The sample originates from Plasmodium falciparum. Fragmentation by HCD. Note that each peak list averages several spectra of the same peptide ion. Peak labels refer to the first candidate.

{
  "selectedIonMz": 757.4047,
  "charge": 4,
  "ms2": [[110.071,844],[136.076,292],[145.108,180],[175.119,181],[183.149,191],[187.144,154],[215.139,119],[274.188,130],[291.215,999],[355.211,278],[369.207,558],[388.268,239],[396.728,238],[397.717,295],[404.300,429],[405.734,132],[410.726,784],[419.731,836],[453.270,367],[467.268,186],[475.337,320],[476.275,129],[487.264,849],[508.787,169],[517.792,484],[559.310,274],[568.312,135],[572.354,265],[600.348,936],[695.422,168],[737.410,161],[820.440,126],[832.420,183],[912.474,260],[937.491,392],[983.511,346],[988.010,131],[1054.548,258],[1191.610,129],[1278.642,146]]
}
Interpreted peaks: [(291.215, "y1 +K(+144.10)"), (404.300, "y2 +L"), (475.337, "y3 +A"), (695.422, "y5 +GY"), (912.474, "y7 +GC(+57.02)"), (983.511, "y8 +A"), (1054.548, "y9 +A"), (1191.610, "y10 +H"), (1278.642, "y11 +S"), (832.420, "y15++"), (937.491, "y17++ +PL"), (988.010, "y18++ +T"), (487.264, "b3 +(+144.10)-DLN"), (600.348, "b4 +I"), (737.410, "b5 +H"), (369.207, "b5++"), (419.731, "b6++ +T"), (476.275, "b7++ +I"), (274.188, "y1-NH3"), (355.211, "b2-H2O"), (820.440, "b6-H2O"), (410.726, "b6-H2O++"), (467.268, "b7-H2O++"), (517.792, "b8-H2O++"), (568.312, "b9-H2O++"), (572.354, "a4"), (187.144, "internal TI-CO"), (215.139, "internal TI"), (110.071, "imm H"), (136.076, "imm Y"), (145.108, "cleaved tag")]
Ranking:
  (+144.10)-DLNIHTITTPLGSQLSHAAGC(+57.02)GYALK(+144.10) (confidence 99%)
Modifications: an iTRAQ 4-plex tag on the N-terminus, carbamidomethylation on C21 and an iTRAQ 4-plex tag on K26; Chemical formula: C127[13C]6H216N36[15N]2O40S; Monoisotopic mass: 3025.5899 Da; Bonds covered: 17 of 25; Order not fixed by the main ion series: D1-N3, P10-L11, G12-L15, G20-C21, G22-Y23